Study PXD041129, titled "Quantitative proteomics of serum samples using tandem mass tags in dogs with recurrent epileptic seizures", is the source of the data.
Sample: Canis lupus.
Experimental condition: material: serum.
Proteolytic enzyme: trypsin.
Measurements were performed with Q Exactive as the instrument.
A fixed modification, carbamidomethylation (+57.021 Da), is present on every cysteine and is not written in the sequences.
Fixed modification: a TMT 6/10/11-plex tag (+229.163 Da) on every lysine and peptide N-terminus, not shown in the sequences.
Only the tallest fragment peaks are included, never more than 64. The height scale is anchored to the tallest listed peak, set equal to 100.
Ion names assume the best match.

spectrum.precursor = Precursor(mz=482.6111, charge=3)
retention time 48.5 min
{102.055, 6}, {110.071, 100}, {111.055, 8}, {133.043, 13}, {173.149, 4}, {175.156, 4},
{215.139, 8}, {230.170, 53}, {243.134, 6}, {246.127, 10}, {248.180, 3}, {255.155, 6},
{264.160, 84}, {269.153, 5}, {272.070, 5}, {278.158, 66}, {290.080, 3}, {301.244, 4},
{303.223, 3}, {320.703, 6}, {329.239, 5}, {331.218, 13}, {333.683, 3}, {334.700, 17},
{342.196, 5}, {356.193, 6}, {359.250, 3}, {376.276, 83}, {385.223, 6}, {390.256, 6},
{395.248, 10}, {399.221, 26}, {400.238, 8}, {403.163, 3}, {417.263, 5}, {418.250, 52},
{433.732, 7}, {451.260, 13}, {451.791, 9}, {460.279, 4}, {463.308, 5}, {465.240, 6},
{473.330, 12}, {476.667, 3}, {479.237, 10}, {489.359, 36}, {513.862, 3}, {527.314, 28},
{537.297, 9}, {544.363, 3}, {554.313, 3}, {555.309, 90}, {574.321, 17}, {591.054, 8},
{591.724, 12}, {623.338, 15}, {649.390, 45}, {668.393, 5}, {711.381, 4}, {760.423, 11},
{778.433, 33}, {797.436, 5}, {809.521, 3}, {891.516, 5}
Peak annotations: 102.06 = immonium E, 110.07 = immonium H, 133.04 = immonium C(cam), 215.14 = int(LE-CO), 230.17 = cleaved tag, 243.13 = int(LE), 269.15 = b3-H2O^2+, 272.07 = int(EC-H2O), 278.16 = b3^2+, 290.08 = int(EC), 303.22 = a1, 331.22 = b1, 334.70 = b4^2+, 359.25 = y1-NH3, 376.28 = y1, 390.26 = a2, 399.22 = b5^2+, 400.24 = b2-H2O, 403.16 = int(LEC), 418.25 = b2, 479.24 = b6^2+, 489.36 = y2, 527.31 = a3, 537.30 = b3-H2O, 555.31 = b3, 649.39 = y3, 668.39 = b4, 760.42 = y4-H2O, 778.43 = y4, 797.44 = b5, 891.52 = y5
Proposed peptide: TSHLECIK
Estimated probability: 99%
Modifications: only the fixed ones
Chemical formula: C57[13C]8H110N14[15N]2O18S
Mass error: +0.1 ppm
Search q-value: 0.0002
Measured neutral mass: 1444.811 Da